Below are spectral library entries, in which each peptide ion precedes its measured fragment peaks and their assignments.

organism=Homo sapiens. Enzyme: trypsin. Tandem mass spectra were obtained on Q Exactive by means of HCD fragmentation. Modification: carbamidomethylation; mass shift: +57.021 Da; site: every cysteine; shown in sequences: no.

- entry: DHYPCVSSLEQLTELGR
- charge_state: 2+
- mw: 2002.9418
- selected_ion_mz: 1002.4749
110.072   11 [H immonium]
120.081   12
129.102   8
136.075   8 [Y immonium]
137.117   3
147.112   2
155.081   2
155.127   2
175.119   3 [y1]
185.127   3
200.103   2
201.124   2 [int(SL)]
225.098   3 [a2]
232.139   3 [y2]
235.083   6 [b2-H2O]
236.066   7
253.093   100 [b2]
258.089   6 [int(PC)]
270.181   2
273.133   2 [int(HY-CO)]
301.128   2 [int(HY)]
329.121   2
345.224   3 [y3]
398.146   10 [b3-H2O]
416.156   68 [b3]
421.156   3
426.176   3
454.210   2
474.263   2 [y4]
498.182   3
499.199   2
567.290   2
575.310   2 [y5]
585.217   3
623.270   3
684.281   8
753.396   2
794.899   6 [y14^2+]
797.365   2
816.457   2 [y7]
876.441   3 [y15^2+]
877.891   3 [b15-H2O^2+]
945.488   6 [y8]
948.460   6
948.948   2
956.449   3
973.461   8
983.439   7
1145.598   3 [y10]
1211.640   5
1232.647   15 [y11]
1331.683   3 [y12]
1491.733   3 [y13]
1588.389   2
1588.788   45 [y14]
1590.771   8
1752.807   3
Match confidence: 99%

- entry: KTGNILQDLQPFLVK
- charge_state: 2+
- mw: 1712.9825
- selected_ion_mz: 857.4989
101.072   19 [Q immonium]
101.108   8 [a1]
102.055   3
115.087   8
120.081   32 [F immonium]
126.055   7
129.102   100 [y1-H2O]
130.086   29 [y1-NH3]
136.076   8
137.116   8
147.113   65 [y1]
155.127   3
172.072   7 [int(GN)]
185.128   5
185.165   7 [int(LV-CO)]
186.088   3
197.165   4
200.140   7 [int(NI-CO)]
201.124   6 [int(DL-CO)]
213.160   6 [int(LV)]
217.134   40 [int(PF-CO)]
219.149   6
228.134   6 [int(NI)]
228.170   5 [y2-H2O]
229.118   3 [int(DL)]
230.150   6 [b2]
240.134   3
242.150   10 [int(LQ)]
244.093   9 [int(QD)]
245.128   52 [int(PF)]
246.181   48 [y2]
247.144   3
261.158   8 [int(FL)]
273.119   15 [int(TGN)]
285.156   10 [int(GNI)]
294.181   5
330.217   6
339.167   4
341.183   3
356.194   15
357.175   15 [int(LQD)]
358.212   60 [int(PFL)]
359.265   25 [y3]
373.185   5 [int(QPF)]
384.188   21 [b4-NH3]
386.204   12 [int(TGNI)]
401.215   6 [b4]
408.222   3
429.288   10
435.737   6 [b8^2+]
457.283   15 [int(PFLV)]
469.280   10 [int(NILQ)]
470.265   7
485.240   7
486.305   23 [a5]
496.287   7 [b5-H2O]
497.274   13 [b5-NH3]
499.290   3
506.335   7 [y4]
514.299   23 [b5]
521.250   9
582.357   3
599.385   3 [a6]
603.387   91 [y5]
604.835   11 [b11^2+]
610.357   7 [b6-NH3]
627.384   14 [b6]
700.370   8
714.412   11 [y12^2+]
738.418   3 [b7-NH3]
755.438   9 [b7]
844.533   11 [y7]
845.526   3
848.986   8 [p-NH3^2+]
849.474   8
853.443   3 [b8-NH3]
870.468   22 [b8]
959.555   19 [y8]
965.514   6
983.544   21 [b9]
1000.583   3
1001.575   3
1014.554   5
1070.578   10 [y9-NH3]
1087.609   14 [y9]
1088.626   13
1093.583   6
1094.574   10 [b10-NH3]
1111.610   56 [b10]
1113.606   10
1200.697   28 [y10]
1202.685   7
1313.764   6 [y11]
1355.722   9 [b12]
1468.790   7
1469.796   7
1484.814   7
1485.852   5
1567.859   6
1585.877   6 [y14]
Match confidence: 99%